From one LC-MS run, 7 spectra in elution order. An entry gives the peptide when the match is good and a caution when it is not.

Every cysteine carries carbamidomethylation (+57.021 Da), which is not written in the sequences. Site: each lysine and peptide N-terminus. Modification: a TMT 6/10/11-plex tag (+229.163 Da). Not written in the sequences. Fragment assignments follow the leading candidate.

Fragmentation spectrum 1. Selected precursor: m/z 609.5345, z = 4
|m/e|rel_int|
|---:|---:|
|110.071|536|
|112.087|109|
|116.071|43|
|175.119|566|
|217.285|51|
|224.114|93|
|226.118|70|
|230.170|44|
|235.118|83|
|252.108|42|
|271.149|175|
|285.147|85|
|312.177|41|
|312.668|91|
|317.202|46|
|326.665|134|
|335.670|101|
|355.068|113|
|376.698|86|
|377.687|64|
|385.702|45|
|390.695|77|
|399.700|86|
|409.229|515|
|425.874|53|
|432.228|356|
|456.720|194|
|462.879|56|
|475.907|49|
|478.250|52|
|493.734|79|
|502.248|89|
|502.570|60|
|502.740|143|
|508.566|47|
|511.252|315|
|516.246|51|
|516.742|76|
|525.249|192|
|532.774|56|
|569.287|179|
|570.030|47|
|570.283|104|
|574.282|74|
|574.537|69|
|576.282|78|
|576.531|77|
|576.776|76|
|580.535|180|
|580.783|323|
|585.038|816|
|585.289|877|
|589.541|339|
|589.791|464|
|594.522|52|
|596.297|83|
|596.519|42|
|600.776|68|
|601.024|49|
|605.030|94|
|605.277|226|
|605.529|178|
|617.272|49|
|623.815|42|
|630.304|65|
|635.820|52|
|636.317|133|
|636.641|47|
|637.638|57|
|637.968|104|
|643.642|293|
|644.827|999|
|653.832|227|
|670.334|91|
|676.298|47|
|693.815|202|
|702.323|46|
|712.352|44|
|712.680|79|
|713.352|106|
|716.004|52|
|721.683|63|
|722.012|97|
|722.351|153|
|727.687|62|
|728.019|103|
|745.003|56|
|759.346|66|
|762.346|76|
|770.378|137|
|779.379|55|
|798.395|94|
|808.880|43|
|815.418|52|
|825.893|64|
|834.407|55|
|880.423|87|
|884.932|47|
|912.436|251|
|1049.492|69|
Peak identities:
| m/z | ion |
|---|---|
| 175.119 | y1 +R |
| 312.177 | y2 +H |
| 409.229 | y3 +P |
| 516.742 | y8²⁺ |
| 693.815 | y11²⁺ +PQE |
| 462.879 | y11³⁺ |
| 762.346 | y12²⁺ +H |
| 508.566 | y12³⁺ |
| 317.202 | b1 +S |
| 432.228 | b2 +D |
| 569.287 | b3 +H |
| 285.147 | b3²⁺ |
| 670.334 | b4 +T |
| 335.670 | b4²⁺ |
| 798.395 | b5 +Q |
| 399.700 | b5²⁺ |
| 912.436 | b6 +N |
| 456.720 | b6²⁺ |
| 1049.492 | b7 +H |
| 525.249 | b7²⁺ |
| 702.323 | b10²⁺ +PQE |
| 759.346 | b11²⁺ +N |
| 808.880 | b12²⁺ +V |
| 676.298 | b15³⁺ +SRS(ph) |
| 478.250 | y4-H3PO4 |
| 596.297 | y10-H3PO4²⁺ |
| 644.827 | y11-H3PO4²⁺ |
| 713.352 | y12-H3PO4²⁺ |
| 770.378 | y13-H3PO4²⁺ |
| 834.407 | y14-H3PO4²⁺ |
| 884.932 | y15-H3PO4²⁺ |
| 326.665 | b4-H2O²⁺ |
| 390.695 | b5-H2O²⁺ |
| 516.246 | b7-H2O²⁺ |
| 585.038 | prec-H3PO4⁴⁺ |
| 605.030 | prec-H2O⁴⁺ |
| 605.277 | prec-NH3⁴⁺ |
| 224.114 | internal NH-CO |
| 226.118 | internal PQ |
| 235.118 | internal HP |
| 252.108 | internal NH |
| 110.071 | imm H |
| 112.087 | imm R-NH3 |
| 230.170 | cleaved tag |
| 585.289 | prec-H3PO4⁴⁺ isotope |
| 605.529 | prec-NH3⁴⁺ isotope |
Top candidate: SDHTQNHPQENVSRS(ph)PHR (confidence 0.95)
Chemical formula: C93[13C]4H153N35[15N]O36P; Explained intensity: 60%

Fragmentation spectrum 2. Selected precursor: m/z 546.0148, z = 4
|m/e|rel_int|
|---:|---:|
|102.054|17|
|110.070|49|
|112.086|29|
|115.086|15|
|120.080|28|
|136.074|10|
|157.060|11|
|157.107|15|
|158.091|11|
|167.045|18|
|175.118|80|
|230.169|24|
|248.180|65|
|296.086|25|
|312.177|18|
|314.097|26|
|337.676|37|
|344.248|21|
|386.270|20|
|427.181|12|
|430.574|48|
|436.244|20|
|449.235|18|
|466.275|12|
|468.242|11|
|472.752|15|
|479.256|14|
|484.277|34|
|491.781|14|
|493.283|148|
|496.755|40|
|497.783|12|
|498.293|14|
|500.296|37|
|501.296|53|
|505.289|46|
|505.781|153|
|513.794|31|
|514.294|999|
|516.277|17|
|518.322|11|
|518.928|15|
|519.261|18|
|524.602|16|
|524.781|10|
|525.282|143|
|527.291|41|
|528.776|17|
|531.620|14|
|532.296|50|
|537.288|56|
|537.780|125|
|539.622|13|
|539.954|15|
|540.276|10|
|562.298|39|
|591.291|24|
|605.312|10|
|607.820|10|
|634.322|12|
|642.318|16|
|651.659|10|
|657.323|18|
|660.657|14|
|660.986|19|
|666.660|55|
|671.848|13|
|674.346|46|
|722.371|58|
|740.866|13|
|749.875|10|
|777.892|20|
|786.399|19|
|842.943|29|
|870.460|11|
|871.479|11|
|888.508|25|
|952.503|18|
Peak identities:
| m/z | ion |
|---|---|
| 175.118 | y1 +R |
| 312.177 | y2 +H |
| 449.235 | y3 +H |
| 674.346 | y5 +PQ |
| 337.676 | y5²⁺ |
| 157.107 | y1-H2O |
| 158.091 | y1-NH3 |
| 657.323 | y5-NH3 |
| 102.054 | imm E |
| 110.070 | imm H |
| 112.086 | imm R-NH3 |
| 230.169 | cleaved tag |
Top candidate: LSSELQTQS(ph)SHPQHHR (confidence 0.30) / LSSELQTQSS(ph)HPQHHR (confidence 0.30) / LSSELQT(ph)QSSHPQHHR (confidence 0.15) / LSS(ph)ELQTQSSHPQHHR (confidence 0.05) / something else (confidence 0.20)
The peaks do not settle the modification site.

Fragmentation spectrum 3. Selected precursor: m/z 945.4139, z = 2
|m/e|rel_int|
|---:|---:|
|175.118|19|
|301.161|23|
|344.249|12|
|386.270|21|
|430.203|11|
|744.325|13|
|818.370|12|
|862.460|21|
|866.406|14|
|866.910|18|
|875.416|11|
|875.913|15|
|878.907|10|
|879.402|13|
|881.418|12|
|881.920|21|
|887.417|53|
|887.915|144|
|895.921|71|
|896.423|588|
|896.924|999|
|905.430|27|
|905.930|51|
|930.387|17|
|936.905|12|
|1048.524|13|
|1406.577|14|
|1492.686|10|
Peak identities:
| m/z | ion |
|---|---|
| 175.118 | y1 +R |
| 386.270 | b1 +R |
| 862.460 | b5 |
| 1048.524 | b7 +GE |
| 301.161 | y3-H3PO4 |
| 430.203 | y4-H3PO4 |
| 744.325 | y7-H3PO4 |
| 930.387 | y9-H3PO4 |
| 1406.577 | y13-H3PO4 |
| 896.423 | prec-H3PO4²⁺ |
| 936.905 | prec-NH3²⁺ |
| 896.924 | prec-H3PO4²⁺ isotope |
Top candidate: RSPYEGEGQEEGS(ph)R (confidence 0.90)
Chemical formula: C71[13C]4H118N22[15N]O32P; Explained intensity: 78%

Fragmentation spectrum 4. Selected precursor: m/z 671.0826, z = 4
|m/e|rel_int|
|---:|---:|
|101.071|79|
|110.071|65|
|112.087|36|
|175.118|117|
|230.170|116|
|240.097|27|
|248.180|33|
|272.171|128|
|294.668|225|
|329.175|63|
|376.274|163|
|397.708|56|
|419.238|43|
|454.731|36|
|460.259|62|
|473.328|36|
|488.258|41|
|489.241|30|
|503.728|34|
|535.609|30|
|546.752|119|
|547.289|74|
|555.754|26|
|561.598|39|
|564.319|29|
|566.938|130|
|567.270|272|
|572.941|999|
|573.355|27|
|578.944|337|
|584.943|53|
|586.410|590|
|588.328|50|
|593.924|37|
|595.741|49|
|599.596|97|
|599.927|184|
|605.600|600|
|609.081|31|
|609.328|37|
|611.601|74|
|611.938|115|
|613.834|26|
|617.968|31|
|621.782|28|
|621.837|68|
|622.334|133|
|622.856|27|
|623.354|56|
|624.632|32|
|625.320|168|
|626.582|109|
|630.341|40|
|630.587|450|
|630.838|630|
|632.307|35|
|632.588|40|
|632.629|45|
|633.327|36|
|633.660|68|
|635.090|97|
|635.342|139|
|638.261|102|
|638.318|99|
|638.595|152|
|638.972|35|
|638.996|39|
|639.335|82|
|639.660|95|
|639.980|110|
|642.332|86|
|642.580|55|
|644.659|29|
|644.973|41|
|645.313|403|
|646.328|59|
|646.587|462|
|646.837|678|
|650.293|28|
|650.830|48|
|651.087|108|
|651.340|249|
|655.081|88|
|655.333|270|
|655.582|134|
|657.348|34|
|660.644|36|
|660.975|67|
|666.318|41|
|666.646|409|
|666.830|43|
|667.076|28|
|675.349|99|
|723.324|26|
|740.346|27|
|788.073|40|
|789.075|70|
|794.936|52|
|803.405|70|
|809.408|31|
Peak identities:
| m/z | ion |
|---|---|
| 376.274 | y1 +K |
| 586.410 | y3 +PI |
| 460.259 | b2 +TE |
| 547.289 | b3 +S |
| 675.349 | b4 +Q |
| 803.405 | b5 +Q |
| 638.972 | b13³⁺ |
| 646.587 | prec-H3PO4⁴⁺ |
| 655.081 | prec-CH4SO⁴⁺ |
| 666.830 | prec-NH3⁴⁺ |
| 101.071 | imm Q |
| 110.071 | imm H |
| 112.087 | imm R-NH3 |
| 230.170 | cleaved tag |
| 646.837 | prec-H3PO4⁴⁺ isotope |
| 667.076 | prec-NH3⁴⁺ isotope |
Top candidate: TESQQQEM(ox)EEHRRT(ph)PIK (confidence 0.90)
Chemical formula: C102[13C]8H184N31[15N]2O40PS; Explained intensity: 22%

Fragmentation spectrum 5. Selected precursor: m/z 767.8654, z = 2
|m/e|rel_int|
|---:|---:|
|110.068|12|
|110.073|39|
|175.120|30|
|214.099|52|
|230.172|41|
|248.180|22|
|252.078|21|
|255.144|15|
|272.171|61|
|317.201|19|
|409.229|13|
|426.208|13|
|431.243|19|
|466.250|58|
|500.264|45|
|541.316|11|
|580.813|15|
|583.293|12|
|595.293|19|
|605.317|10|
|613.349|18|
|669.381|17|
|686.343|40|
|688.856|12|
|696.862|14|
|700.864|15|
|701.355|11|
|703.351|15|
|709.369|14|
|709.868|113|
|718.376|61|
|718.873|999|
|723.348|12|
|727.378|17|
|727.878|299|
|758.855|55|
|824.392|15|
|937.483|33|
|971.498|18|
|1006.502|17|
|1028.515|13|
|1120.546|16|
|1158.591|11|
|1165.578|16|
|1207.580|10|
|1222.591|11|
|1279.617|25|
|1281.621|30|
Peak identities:
| m/z | ion |
|---|---|
| 175.120 | y1 +R |
| 272.171 | y2 +P |
| 409.229 | y3 +H |
| 466.250 | y4 +G |
| 595.293 | y5 +E |
| 723.348 | y6 +Q |
| 824.392 | y7 +T |
| 937.483 | y8 +L |
| 317.201 | b1 +S |
| 431.243 | b2 +N |
| 255.144 | y2-NH3 |
| 1006.502 | y9-H3PO4 |
| 1120.546 | y10-H3PO4 |
| 500.264 | b3-H3PO4 |
| 613.349 | b4-H3PO4 |
| 971.498 | b7-H3PO4 |
| 1028.515 | b8-H3PO4 |
| 1165.578 | b9-H3PO4 |
| 583.293 | b9-H3PO4²⁺ |
| 718.873 | prec-H3PO4²⁺ |
| 758.855 | prec-H2O²⁺ |
| 110.073 | imm H |
| 230.172 | cleaved tag |
Top candidate: SNS(ph)LTQEGHPR (confidence 0.99)
Chemical formula: C57[13C]4H101N19[15N]O24P; Explained intensity: 65%

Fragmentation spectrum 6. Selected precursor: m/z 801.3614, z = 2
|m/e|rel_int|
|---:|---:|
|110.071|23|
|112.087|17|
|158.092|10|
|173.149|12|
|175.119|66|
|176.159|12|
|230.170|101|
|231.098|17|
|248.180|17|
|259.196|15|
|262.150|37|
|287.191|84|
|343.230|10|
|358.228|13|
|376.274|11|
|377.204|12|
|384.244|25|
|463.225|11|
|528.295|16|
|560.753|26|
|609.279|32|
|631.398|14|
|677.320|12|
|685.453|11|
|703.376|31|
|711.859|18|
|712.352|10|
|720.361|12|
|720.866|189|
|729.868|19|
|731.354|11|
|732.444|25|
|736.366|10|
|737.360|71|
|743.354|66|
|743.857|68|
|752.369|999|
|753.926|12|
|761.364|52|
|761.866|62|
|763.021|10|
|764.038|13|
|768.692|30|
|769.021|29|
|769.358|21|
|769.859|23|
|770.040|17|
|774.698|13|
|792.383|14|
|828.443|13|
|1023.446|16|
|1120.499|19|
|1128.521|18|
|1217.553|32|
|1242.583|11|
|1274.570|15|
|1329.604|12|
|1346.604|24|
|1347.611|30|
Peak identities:
| m/z | ion |
|---|---|
| 175.119 | y1 +R |
| 262.150 | y2 +S |
| 463.225 | y5 +GGS |
| 287.191 | b1 +G |
| 384.244 | b2 +P |
| 828.443 | b6 |
| 158.092 | y1-NH3 |
| 1023.446 | y11-H3PO4 |
| 1120.499 | y12-H3PO4 |
| 560.753 | y12-H3PO4²⁺ |
| 1217.553 | y13-H3PO4 |
| 609.279 | y13-H3PO4²⁺ |
| 1242.583 | b12-H3PO4 |
| 259.196 | a1 |
| 752.369 | prec-H3PO4²⁺ |
| 112.087 | imm R-NH3 |
| 230.170 | cleaved tag |
Top candidate: GPPPSYS(ph)GSGGSSR (confidence 0.55) / GPPPSYSGS(ph)GGSSR (confidence 0.40)
The peaks do not settle the modification site.

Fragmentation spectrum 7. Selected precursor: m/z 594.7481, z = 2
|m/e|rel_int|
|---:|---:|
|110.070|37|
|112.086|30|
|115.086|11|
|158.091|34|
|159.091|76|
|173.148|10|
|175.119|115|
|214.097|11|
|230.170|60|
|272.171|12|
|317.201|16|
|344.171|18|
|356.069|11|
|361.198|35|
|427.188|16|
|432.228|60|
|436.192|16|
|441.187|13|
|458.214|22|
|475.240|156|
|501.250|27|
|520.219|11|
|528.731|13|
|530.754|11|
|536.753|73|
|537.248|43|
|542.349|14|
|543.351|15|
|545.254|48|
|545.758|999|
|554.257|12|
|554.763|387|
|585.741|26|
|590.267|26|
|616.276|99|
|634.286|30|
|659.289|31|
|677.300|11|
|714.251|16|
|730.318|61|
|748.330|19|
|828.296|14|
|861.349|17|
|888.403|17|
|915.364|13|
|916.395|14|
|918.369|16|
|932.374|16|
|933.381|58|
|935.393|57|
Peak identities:
| m/z | ion |
|---|---|
| 175.119 | y1 +R |
| 361.198 | y2 +W |
| 475.240 | y3 +N |
| 590.267 | y4 +D |
| 317.201 | b1 +S |
| 432.228 | b2 +D |
| 714.251 | b4 +S(ph)D |
| 828.296 | b5 +N |
| 158.091 | y1-NH3 |
| 344.171 | y2-NH3 |
| 458.214 | y3-NH3 |
| 659.289 | y5-H3PO4 |
| 501.250 | b3-H3PO4 |
| 616.276 | b4-H3PO4 |
| 730.318 | b5-H3PO4 |
| 916.395 | b6-H3PO4 |
| 545.758 | prec-H3PO4²⁺ |
| 585.741 | prec-H2O²⁺ |
| 112.086 | imm R-NH3 |
| 159.091 | imm W |
| 230.170 | cleaved tag |
Top candidate: SDS(ph)DNWR (confidence 0.98)
Chemical formula: C43[13C]4H71N13[15N]O20P; Explained intensity: 66%

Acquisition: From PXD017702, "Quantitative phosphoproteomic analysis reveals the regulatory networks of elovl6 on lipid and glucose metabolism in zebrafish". The sample derives from Danio rerio. Experimental condition: material: liver; extract: IMAC phosphopeptide enrichment; tmt mix: wild type and elovl6 knockout livers. The protein sample was treated with trypsin for digestion. Mass spectrometer Q Exactive Plus, fragmentation HCD.